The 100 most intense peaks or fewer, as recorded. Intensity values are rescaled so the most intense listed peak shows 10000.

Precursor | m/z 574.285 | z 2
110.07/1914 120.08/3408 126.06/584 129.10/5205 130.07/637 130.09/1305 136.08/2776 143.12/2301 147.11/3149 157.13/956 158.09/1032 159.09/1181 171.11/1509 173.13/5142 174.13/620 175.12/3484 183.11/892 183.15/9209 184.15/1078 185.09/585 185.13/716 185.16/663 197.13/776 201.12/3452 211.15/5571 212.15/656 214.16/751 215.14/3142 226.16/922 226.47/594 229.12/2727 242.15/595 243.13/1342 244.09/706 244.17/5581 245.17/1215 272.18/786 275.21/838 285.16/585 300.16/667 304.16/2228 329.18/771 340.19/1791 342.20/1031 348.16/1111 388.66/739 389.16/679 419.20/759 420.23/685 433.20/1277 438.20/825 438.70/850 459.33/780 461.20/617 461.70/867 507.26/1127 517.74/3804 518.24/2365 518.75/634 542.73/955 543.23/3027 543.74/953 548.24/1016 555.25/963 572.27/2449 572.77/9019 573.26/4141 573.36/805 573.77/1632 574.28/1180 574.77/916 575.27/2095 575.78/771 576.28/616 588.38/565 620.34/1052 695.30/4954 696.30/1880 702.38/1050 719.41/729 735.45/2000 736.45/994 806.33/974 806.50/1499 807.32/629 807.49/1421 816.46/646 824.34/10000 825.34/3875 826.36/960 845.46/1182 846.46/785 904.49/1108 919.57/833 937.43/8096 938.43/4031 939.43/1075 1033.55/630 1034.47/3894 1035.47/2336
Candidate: IPLEFDEER
Confidence in the match: very high, 99%
Mods: none | Molecular formula: C51H78N12O18 | Bond coverage: 8 of 8 | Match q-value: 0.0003 | Measured neutral mass: 1146.555 Da | Order taken from the database: none
Assigned peaks:
* 120.08 = Imm-F
* 158.09 = y1-NH3
* 175.12 = y1
* 183.15 = a2
* 184.15 = a2 isotope
* 211.15 = b2
* 212.15 = b2 isotope
* 304.16 = y2
* 340.19 = PLE internal
* 348.16 = y5++
* 433.20 = y3
* 517.74 = y8++
* 518.24 = y8++ isotope
* 518.75 = y8++ 2nd isotope
* 548.24 = y4
* 695.30 = y5
* 696.30 = y5 isotope
* 806.33 = y6-H2O
* 807.32 = y6-NH3
* 824.34 = y6
* 825.34 = y6 isotope
* 937.43 = y7
* 938.43 = y7 isotope
* 939.43 = y7 2nd isotope
Apparently also in the isolation window: LENAVLSWSK/2 at m/z 573.81, with y1 147.11, b2 243.13, y3 420.23, y4 507.26, y5 620.34, y6 719.41, y8 904.49

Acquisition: Digestion: trypsin. The technique used to fragment the peptides was HCD.